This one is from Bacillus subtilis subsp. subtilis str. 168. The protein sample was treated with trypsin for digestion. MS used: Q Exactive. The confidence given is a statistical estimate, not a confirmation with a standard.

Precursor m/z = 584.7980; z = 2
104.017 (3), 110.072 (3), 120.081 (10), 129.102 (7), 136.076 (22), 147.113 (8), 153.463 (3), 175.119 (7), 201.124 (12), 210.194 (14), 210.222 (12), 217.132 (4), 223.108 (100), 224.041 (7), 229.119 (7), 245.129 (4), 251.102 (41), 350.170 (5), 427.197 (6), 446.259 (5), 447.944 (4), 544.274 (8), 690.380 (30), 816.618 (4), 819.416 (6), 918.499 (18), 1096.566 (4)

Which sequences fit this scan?
SYVEPFALDK
Assignment confidence: near certain, 99%

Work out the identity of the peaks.
y1 (147.113); y4 (446.259); y6 (690.380); y7 (819.416); y8 (918.499); b2 (251.102); b3 (350.170); y1-H2O (129.102); a2 (223.108); int. VE-CO (201.124); int. PF-CO (217.132); int. VE (229.119); int. PF (245.129); int. PFALD (544.274); imm F (120.081); imm Y (136.076)

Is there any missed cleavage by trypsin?
None were missed.

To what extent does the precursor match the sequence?
Against the calculated m/z of 584.7979, the error is +0.2 ppm.

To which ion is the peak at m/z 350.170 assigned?
m/z 350.170 is b3: the first 3 residues (SYV), charge 1+.

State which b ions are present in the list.
b2 and b3.